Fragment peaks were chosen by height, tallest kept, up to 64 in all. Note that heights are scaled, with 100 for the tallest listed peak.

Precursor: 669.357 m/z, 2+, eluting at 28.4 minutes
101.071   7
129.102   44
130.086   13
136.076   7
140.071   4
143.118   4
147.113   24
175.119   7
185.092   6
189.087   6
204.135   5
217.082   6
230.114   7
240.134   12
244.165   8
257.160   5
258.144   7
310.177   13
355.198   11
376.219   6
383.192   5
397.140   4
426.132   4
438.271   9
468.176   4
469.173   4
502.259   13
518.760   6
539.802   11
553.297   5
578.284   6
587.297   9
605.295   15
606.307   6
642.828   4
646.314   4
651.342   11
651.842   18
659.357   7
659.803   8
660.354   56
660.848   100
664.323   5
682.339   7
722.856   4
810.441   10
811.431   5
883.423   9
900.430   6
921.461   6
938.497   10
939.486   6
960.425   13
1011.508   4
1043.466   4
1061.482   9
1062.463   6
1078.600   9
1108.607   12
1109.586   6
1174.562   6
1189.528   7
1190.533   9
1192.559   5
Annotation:
660.848	parent-NH3 2+
660.354	parent-H2O 2+
129.102	y1-H2O
147.113	y1
130.086	y1-NH3
310.177	y2
240.134	internal KE-H2O
1108.607	y9
938.497	y7
810.441	y6
438.271	y3
883.423	b8-NH3
587.297	b10-H2O 2+
101.071	a1
230.114	b2
258.144	internal KE
136.076	Y immonium
682.339	y5
900.430	b8
921.461	y7-NH3
1174.562	b10-NH3
553.297	y4
664.323	y5-H2O
257.160	internal QK
383.192	b4-NH3
1011.508	b9-NH3
Top candidate: QTGIQKEDKYK [0.99]
Elemental formula: C58H96N16O20
Calculated monoisotopic mass: 1336.6987 Da
Share of listed intensity explained: 59%
Species: Homo sapiens
Neutral mass: 1336.699 Da
Order not shown by the fragments: Q1-T2, G3-I4

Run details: The sample is from Homo sapiens. Conditions of this sample: strain: HCC1937; material: cells; extract: HLA class I bound peptides (immunoprecipitation); method: Q Exactive. Frag. method: HCD.